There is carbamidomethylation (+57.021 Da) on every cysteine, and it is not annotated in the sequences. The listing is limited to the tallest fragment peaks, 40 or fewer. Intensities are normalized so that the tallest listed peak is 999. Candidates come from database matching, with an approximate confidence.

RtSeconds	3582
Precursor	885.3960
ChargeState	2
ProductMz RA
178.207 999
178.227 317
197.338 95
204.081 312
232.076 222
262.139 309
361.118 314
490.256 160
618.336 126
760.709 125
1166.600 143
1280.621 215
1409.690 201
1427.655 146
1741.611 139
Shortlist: {"CAEENCFIQKLDDK": "99%"}
Mods: only the fixed ones; Intensity explained: 52%; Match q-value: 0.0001
Assignments: 262.139 [y2] | 490.256 [y4] | 618.336 [y5] | 1166.600 [y9] | 1280.621 [y10] | 1409.690 [y11] | 232.076 [b2] | 361.118 [b3] | 204.081 [a2]

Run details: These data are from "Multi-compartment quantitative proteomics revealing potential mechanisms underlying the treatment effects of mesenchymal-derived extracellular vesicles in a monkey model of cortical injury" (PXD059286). Organism(s): Macaca mulatta. Conditions of this sample: material: depleted plasma; health: cortical injury of primary motor cortex; time: 14 days after injury (before second infusion). Enzyme: trypsin. The spectra come from Orbitrap Fusion Lumos, and fragmentation was by HCD.